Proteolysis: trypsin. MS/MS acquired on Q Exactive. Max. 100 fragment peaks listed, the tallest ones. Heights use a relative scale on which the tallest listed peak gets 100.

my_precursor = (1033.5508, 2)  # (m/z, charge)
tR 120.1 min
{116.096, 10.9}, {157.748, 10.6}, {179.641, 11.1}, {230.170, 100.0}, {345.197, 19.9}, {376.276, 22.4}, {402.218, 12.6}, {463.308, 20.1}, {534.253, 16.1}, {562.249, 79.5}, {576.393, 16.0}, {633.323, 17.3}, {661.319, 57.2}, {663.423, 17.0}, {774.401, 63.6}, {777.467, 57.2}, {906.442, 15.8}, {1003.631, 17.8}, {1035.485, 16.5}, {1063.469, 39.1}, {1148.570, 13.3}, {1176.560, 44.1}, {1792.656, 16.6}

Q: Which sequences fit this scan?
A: (tmt)-DGC(cam)VLC(cam)ELINSLSK(tmt) [99%]

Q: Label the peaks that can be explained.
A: [(230.170, "intact tag"), (562.249, "b3"), (774.401, "b5"), (661.319, "b4"), (777.467, "y5"), (1176.560, "b8"), (1063.469, "b7"), (376.276, "y1"), (463.308, "y2"), (345.197, "b1"), (1003.631, "y7"), (633.323, "a4"), (663.423, "y4"), (1035.485, "a7"), (534.253, "a3"), (576.393, "y3"), (1148.570, "a8"), (402.218, "b2")]

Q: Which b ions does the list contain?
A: b1, b2, b3, b4, b5, b7 and b8.